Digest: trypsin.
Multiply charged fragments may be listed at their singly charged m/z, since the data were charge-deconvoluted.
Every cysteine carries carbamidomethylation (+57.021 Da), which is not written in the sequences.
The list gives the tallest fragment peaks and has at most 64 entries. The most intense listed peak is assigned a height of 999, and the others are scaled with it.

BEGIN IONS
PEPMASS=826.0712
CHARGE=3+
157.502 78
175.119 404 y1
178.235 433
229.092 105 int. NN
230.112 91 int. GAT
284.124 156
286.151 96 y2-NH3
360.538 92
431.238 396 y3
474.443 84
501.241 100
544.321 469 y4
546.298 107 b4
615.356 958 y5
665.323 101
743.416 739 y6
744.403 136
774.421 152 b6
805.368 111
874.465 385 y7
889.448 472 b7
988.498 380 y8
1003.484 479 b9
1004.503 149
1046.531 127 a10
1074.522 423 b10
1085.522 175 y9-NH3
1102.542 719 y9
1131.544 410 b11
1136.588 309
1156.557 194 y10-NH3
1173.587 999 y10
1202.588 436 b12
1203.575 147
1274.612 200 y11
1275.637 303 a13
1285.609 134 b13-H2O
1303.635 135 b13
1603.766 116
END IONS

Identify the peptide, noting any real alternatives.
LREFIDN[Deamidated]GGAGATANNMQALQQR
P(correct): 98%
Not ruled out: none in contention

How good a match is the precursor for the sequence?
Referenced to the computed m/z of 826.0714, the error is -0.3 ppm.